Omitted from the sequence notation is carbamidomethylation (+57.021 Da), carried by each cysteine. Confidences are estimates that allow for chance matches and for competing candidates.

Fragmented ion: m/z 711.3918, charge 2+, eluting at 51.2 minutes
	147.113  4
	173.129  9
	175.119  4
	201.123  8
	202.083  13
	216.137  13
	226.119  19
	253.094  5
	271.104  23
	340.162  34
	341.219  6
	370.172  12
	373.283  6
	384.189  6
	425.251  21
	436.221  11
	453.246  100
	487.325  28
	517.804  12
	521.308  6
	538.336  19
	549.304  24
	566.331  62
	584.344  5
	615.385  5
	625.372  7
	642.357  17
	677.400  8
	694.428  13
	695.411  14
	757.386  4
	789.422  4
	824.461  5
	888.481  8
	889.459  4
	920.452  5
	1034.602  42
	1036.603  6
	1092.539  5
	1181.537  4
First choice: NSSVPLAEHLQVK - 90%
Formula: C62H104N18O20 | Theoretical neutral mass: 1420.7674 Da | Precursor mass error: +1.1 ppm | Share of listed intensity explained: 24% | Backbone bonds with an ion: 5 of 12 | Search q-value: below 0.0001 | Protein's organism: Bos taurus | Residues the ladder does not order: N1-S2, S3-V4, P5-L6, A7-H9, L10-V12
Annotated peaks:
	147.113  4 [y1]
	173.129  9 [?]
	175.119  4 [?]
	201.123  8 [?]
	202.083  13 [b2]
	216.137  13 [?]
	226.119  19 [?]
	253.094  5 [?]
	271.104  23 [b3-H2O]
	340.162  34 [?]
	341.219  6 [int. LQV]
	370.172  12 [b4-H2O]
	373.283  6 [?]
	384.189  6 [?]
	425.251  21 [?]
	436.221  11 [?]
	453.246  100 [?]
	487.325  28 [y4]
	517.804  12 [y9(2+)]
	521.308  6 [?]
	538.336  19 [?]
	549.304  24 [?]
	566.331  62 [?]
	584.344  5 [?]
	615.385  5 [?]
	625.372  7 [?]
	642.357  17 [?]
	677.400  8 [?]
	694.428  13 [?]
	695.411  14 [?]
	757.386  4 [?]
	789.422  4 [?]
	824.461  5 [y7]
	888.481  8 [?]
	889.459  4 [?]
	920.452  5 [?]
	1034.602  42 [y9]
	1036.603  6 [?]
	1092.539  5 [?]
	1181.537  4 [?]
Another precursor seems to contribute: SLEATYDPELQR, 2+, precursor 711.35. Ions: 175.119 y1, 201.123 b2, 642.357 y5, 757.386 y6, 920.452 y7, 1092.539 y9

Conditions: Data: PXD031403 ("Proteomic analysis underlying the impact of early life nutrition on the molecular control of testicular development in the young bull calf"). The specimen is from Bos taurus. Conditions of this sample: material: testes parenchyma. Protease: trypsin. Instrument used: Q Exactive. Fragmentation used: HCD.